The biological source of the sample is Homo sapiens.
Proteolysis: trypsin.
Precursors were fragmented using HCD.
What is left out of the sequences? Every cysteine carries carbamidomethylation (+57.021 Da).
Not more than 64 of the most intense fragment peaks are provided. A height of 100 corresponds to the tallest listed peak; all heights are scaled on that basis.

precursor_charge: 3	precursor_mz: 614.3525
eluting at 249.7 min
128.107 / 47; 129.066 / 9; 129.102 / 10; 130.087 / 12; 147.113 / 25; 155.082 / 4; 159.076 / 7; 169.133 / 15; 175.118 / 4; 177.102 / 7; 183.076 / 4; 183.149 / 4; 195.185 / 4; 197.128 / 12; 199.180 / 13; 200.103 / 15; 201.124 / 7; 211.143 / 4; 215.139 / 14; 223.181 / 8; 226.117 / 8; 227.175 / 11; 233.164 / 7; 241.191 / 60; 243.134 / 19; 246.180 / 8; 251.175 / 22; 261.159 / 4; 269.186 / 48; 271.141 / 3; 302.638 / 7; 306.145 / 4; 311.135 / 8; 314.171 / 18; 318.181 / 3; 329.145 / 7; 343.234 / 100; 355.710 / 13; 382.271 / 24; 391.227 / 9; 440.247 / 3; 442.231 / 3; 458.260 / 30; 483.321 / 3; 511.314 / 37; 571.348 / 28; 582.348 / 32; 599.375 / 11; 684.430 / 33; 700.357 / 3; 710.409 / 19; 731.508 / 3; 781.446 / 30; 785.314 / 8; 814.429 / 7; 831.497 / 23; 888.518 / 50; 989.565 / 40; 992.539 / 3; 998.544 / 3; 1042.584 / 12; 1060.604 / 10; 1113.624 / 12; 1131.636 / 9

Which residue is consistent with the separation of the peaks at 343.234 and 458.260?
Gap: 115.026 | Match: aspartate (D) | Residue mass: 115.027

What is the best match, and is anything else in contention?
(+42.01)-LLLEAQAATGFLLDPVK (confident)

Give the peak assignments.
y1 147.113; y2 246.180; y3 343.234; y4 458.260; y5 571.348; y6 684.430; y7 831.497; y8 888.518; y9 989.565; y10 1060.604; y11 1131.636; b2 269.186; b3 382.271; b4 511.314; b5 582.348; b6 710.409; b7 781.446; y1-18 129.102; y1-17 130.087; y4-18 440.247; y10-18 1042.584; y11-18 1113.624; b2-18 251.175; b10-18 992.539; a1 128.107; a2 241.191; a4 483.321; int(TG) 159.076; int(PV-28) 169.133; int(PV) 197.128; int(LL-28) 199.180; int(AQ) 200.103; int(LE-28) 215.139; int(LL) 227.175; int(FL-28) 233.164; int(LE) 243.134; int(FL) 261.159; int(AQA) 271.141; int(TGF) 306.145; int(EAQ-18) 311.135; int(LEA) 314.171; int(GFL) 318.181; int(EAQ) 329.145; int(LEAQ) 442.231

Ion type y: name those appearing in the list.
y1, y2, y3, y4, y5, y6, y7, y8, y9, y10 and y11.